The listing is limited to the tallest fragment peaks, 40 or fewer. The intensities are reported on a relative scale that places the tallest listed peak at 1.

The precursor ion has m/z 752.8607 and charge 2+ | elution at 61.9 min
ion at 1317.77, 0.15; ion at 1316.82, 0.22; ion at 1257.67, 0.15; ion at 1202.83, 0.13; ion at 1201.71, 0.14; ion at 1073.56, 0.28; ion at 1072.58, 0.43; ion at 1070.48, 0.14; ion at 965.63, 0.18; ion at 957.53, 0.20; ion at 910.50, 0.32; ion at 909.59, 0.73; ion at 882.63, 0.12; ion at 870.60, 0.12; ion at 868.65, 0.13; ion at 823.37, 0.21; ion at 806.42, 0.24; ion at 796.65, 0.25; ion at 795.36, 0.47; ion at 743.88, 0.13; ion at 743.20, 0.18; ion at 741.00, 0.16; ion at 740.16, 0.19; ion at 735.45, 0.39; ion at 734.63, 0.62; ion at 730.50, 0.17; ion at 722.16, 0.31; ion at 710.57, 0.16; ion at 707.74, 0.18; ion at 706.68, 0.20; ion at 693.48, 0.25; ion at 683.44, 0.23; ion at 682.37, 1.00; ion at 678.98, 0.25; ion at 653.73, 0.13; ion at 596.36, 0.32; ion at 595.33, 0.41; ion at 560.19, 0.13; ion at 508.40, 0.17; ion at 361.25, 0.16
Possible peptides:
  TSDEYNLSSFITK [99%]
Mods: none
Monoisotopic mass: 1503.7093 Da
Backbone bonds with an ion: 10 of 12
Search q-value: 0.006
Organism: Butyrivibrio fibrisolvens
Neutral mass: 1503.707 Da
Specificity: one end was not made by the enzyme
Marked peaks:
y3	361.25
y4	508.40
y5	595.33
y6	682.37
y6 iso1	683.44
prec-H2O(2+)	743.88
y7	795.36
b7-NH3	806.42
b7	823.37
y8	909.59
y8 iso1	910.50
y9	1072.58
y9 iso1	1073.56
y10	1201.71
y10 iso1	1202.83
b11	1257.67
y11	1316.82
y11 iso1	1317.77

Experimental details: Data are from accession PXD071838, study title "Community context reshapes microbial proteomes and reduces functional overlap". The protein sample was treated with trypsin for digestion. Precursor fragmentation: CID. Fragment m/z values are accurate only to about 0.5.